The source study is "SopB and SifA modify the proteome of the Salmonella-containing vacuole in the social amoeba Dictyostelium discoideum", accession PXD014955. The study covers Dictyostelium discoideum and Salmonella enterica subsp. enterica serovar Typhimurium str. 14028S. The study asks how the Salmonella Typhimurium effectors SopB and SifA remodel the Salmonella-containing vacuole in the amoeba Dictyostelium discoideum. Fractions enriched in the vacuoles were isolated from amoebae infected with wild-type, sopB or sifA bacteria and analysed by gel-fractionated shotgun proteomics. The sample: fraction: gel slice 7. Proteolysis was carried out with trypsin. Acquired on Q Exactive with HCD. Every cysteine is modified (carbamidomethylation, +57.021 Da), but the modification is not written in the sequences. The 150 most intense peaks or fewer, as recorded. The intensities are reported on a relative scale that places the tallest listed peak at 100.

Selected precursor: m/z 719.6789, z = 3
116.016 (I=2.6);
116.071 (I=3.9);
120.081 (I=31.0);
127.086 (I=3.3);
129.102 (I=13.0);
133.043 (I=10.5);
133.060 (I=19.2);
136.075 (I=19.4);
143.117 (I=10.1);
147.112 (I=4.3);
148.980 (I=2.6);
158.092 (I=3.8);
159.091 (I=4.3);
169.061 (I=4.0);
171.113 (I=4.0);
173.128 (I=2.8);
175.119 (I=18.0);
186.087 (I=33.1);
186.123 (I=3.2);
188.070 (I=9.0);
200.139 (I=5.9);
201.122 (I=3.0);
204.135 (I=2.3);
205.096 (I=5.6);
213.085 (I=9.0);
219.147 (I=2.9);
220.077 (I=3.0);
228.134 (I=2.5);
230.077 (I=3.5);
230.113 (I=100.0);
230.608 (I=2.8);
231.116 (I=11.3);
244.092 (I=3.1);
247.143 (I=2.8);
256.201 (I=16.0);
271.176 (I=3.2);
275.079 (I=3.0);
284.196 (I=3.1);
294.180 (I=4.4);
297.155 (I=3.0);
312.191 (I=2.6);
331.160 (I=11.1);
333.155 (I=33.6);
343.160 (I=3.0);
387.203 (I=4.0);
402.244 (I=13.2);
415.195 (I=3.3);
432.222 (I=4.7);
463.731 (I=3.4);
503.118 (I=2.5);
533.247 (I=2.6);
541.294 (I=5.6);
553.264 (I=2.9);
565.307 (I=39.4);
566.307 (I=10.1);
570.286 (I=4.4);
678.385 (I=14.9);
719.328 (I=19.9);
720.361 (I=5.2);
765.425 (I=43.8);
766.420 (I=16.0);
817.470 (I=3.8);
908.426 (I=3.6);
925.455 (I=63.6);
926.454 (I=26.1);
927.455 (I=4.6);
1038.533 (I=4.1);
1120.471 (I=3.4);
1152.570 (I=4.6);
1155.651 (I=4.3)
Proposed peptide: ANFVACGGLDNICSIYNLR
How sure: 0.99
Alternatives: -
Theoretical neutral mass: 2156.0143 Da
Mass error: +0.3 ppm
Matched intensity: 58%
Cleavages seen: 11 of 18
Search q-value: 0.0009
Protein: Guanine nucleotide-binding protein subunit beta (gpbA, P36408)
Location: 116-134
Protein's organism: Dictyostelium discoideum
Order not fixed by the main ion series: A1-N2, A5-D10, N17-L18
Assigned peaks:
- immonium F, 120.081
- immonium C(cam), 133.043
- immonium Y, 136.075
- int VA-CO, 143.117
- a2, 158.092
- b2-NH3, 169.061
- int VA, 171.113
- int SI-CO, 173.128
- y1, 175.119
- b2, 186.087
- int NI-CO, 200.139
- int SI, 201.122
- int FV-CO, 219.147
- int NI, 228.134
- int DN, 230.077
- int FV, 247.143
- y2-NH3, 271.176
- int CGG, 275.079
- b3, 333.155
- int LDN, 343.160
- y3, 402.244
- b4-NH3, 415.195
- b4, 432.222
- y4, 565.307
- y4+i, 566.307
- y5, 678.385
- y6, 765.425
- y7-NH3, 908.426
- y7, 925.455
- y7+i, 926.454
- y7+2i, 927.455
- y8, 1038.533
- y9, 1152.570